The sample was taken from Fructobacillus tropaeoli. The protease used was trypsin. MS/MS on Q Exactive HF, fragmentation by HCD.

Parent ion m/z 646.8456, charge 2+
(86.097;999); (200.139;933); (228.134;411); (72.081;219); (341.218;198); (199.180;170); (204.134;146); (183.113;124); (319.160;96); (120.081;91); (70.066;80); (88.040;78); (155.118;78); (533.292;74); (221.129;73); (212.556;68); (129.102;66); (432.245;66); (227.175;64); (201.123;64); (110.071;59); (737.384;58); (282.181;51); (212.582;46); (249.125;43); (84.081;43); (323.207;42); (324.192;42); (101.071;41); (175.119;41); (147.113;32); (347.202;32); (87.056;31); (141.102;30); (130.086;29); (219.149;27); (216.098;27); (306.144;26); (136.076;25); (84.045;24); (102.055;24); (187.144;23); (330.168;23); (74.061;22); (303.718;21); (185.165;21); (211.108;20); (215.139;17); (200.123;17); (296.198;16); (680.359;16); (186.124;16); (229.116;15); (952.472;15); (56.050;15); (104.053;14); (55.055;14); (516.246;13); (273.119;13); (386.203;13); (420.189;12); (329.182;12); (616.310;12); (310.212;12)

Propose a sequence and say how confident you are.
1. NLLSQGFTLDGK - 99%

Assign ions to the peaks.
ion	m/z
y1	147.113
y2	204.134
y3	319.160
y4	432.245
y5	533.292
y6	680.359
y7	737.384
y9	952.472
b2	228.134
b3	341.218
y1-H2O	129.102
y1-NH3	130.086
y2-H2O	186.124
b2-NH3	211.108
b3-H2O	323.207
b3-NH3	324.192
a1	87.056
a2	200.139
internal LS-H2O	183.113
internal TL-CO	187.144
internal LL-CO	199.180
internal LS	201.123
internal TL	215.139
internal SQ	216.098
internal FT-CO	221.129
internal LL	227.175
internal LD	229.116
internal FT	249.125
internal SQG	273.119
internal GFT	306.144
internal LSQ	329.182
internal TLD	330.168
internal LSQG	386.203
internal SQGF	420.189
immonium T	74.061
immonium Q-NH3	84.045
immonium K-NH3	84.081
immonium L/I	86.097
immonium D	88.040
immonium Q	101.071
immonium F	120.081